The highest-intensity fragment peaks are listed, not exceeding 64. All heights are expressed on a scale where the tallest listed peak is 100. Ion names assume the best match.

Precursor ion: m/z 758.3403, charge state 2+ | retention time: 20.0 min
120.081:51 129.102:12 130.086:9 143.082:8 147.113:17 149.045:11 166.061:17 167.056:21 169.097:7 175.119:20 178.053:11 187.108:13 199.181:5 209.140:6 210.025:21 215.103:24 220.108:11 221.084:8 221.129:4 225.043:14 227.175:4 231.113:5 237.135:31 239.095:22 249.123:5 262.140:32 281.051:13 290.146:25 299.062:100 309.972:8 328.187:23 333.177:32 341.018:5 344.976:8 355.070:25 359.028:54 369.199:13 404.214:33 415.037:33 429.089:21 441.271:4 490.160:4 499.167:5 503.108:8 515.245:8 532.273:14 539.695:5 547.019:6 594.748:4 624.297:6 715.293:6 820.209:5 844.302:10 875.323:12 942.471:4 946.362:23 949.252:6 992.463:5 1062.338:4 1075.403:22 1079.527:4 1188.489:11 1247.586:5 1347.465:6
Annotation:
mz,ion
175.12,y1 +R
369.20,y3 +GH
715.29,y6 +C(cam)AD
875.32,y7 +C(cam)
946.36,y8 +A
1075.40,y9 +E
1188.49,y10 +L
594.75,y10^2
215.10,b2 +DV
328.19,b3 +L
441.27,b4 +L
187.11,a2
Peptide: DVLLEAC(cam)C(cam)ADGHR
Confidence in the match: 0.99
Modified residues: carbamidomethylation on C7 and carbamidomethylation on C8
Bonds covered: 8 of 12
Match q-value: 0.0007
Taxon: Homo sapiens
Termini: one end was not made by the enzyme

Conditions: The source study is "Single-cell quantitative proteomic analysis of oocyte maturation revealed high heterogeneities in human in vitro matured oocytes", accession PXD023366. organism=Homo sapiens. Single-cell label-free proteomics compared human oocytes at the germinal vesicle (immature) stage with metaphase II oocytes matured in vitro or in vivo, to describe protein changes during maturation and heterogeneity of in vitro matured oocytes. Several oocytes were often taken from the same donor. Conditions of this sample: material: oocyte (single cell); time: metaphase II; treatment: in vitro maturation. Enzyme used for proteolysis: trypsin. Acquired on Q Exactive HF with HCD.